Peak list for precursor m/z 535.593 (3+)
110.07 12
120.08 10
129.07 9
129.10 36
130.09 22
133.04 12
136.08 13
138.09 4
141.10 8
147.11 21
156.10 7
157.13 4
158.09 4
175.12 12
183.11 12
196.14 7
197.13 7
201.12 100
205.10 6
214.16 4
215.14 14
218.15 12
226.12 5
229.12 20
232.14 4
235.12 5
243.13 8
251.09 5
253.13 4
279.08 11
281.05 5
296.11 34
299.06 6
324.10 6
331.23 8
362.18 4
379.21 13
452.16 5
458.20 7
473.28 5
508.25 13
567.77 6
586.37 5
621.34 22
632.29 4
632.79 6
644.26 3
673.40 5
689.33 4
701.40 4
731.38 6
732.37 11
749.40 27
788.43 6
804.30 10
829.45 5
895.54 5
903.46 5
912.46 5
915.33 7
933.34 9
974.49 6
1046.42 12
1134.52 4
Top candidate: DLDLNMAEIWEQK
Conf.: good
Modifications: none
Matched intensity: 31%
Backbone bonds with an ion: 4 of 12
Organism: Mus musculus
Order not shown by the fragments: D1-L2, D3-M6, A7-E11
Peak identities:
129.10  y1-18
130.09  y1-17
138.09  y2^2+
147.11  y1
201.12  a2
229.12  b2
903.46  y7

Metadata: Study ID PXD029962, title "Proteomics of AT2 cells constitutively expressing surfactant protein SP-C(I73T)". Species of origin: Mus musculus. Protease used: trypsin. Fragmentation: HCD; instrument: Q Exactive HF.